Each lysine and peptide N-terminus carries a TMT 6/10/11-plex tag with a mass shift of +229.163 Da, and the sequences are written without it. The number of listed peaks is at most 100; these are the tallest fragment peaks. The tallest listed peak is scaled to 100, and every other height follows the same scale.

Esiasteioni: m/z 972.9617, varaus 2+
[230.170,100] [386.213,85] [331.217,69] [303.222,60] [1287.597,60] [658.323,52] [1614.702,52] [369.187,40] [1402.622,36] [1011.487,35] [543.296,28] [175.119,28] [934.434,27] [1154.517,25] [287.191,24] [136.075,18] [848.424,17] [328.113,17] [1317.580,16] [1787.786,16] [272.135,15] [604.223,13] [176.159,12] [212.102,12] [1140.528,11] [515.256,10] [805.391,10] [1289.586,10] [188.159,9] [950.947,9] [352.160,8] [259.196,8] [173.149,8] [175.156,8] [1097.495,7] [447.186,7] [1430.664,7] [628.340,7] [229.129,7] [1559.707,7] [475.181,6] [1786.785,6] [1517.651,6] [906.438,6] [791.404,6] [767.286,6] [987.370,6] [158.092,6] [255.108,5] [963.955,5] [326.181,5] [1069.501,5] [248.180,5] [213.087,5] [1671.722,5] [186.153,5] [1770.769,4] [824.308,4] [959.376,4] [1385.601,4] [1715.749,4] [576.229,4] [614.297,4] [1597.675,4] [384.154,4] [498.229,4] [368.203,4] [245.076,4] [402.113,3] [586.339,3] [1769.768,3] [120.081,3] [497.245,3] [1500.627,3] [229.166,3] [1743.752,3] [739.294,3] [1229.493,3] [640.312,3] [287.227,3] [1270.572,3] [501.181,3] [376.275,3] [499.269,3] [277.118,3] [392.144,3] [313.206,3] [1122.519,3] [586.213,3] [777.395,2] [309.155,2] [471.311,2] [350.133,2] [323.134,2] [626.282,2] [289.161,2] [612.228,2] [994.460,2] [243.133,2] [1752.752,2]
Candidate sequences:
#1 TPDDFEYGYLEPNR, probability 0.99
Mods: only the fixed ones; Elemental formula: C85[13C]4H126N19[15N]O29; Theoretical neutral mass: 1943.9104 Da; Precursor error: -0.8 ppm; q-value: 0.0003; Protein match: NADH dehydrogenase [ubiquinone] 1 alpha subcomplex assembly factor 4 (NdufAF4, Q9VH39); Precursor neutral mass: 1943.909 Da; Stretches of unproven order: none
Matched peaks: intact tag at 230.170 | y3 at 386.213 | b1 at 331.217 | a1 at 303.222 | y10 at 1287.597 | b4 at 658.323 | y13 at 1614.702 | y3-NH3 at 369.187 | y11 at 1402.622 | y8 at 1011.487 | b3 at 543.296 | y1 at 175.119 | b6 at 934.434 | b8 at 1154.517 | imm. Y at 136.075 | y7 at 848.424 | int. PDD at 328.113 | b9 at 1317.580 | y2-NH3 at 272.135 | int. PDDFE at 604.223 | int. PN at 212.102 | y9 at 1140.528 | y4 at 515.256 | b5 at 805.391 | a9 at 1289.586 | b7 at 1097.495 | b10 at 1430.664 | y5 at 628.340 | b11 at 1559.707 | int. PDDF at 475.181 | y12 at 1517.651 | a6 at 906.438 | y6 at 791.404 | int. PDDFEY at 767.286 | y1-NH3 at 158.092 | parent-H2O 2+ at 963.955 | a7 at 1069.501 | int. PD at 213.087 | y11-NH3 at 1385.601 | y13-NH3 at 1597.675 | int. YGY at 384.154 | y4-NH3 at 498.229 | y3-H2O at 368.203 | imm. F at 120.081 | y4-H2O at 497.245 | y12-NH3 at 1500.627 | b4-H2O at 640.312 | y10-NH3 at 1270.572 | int. FE at 277.118 | int. DFE at 392.144 | y9-H2O at 1122.519 | a5 at 777.395 | int. EYG at 350.133 | y2 at 289.161 | y8-NH3 at 994.460 | int. LE at 243.133

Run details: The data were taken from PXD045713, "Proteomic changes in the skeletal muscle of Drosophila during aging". In terms of species, the sample is from Drosophila melanogaster. Proteins were cut into peptides with trypsin. Acquired on Orbitrap Fusion with HCD.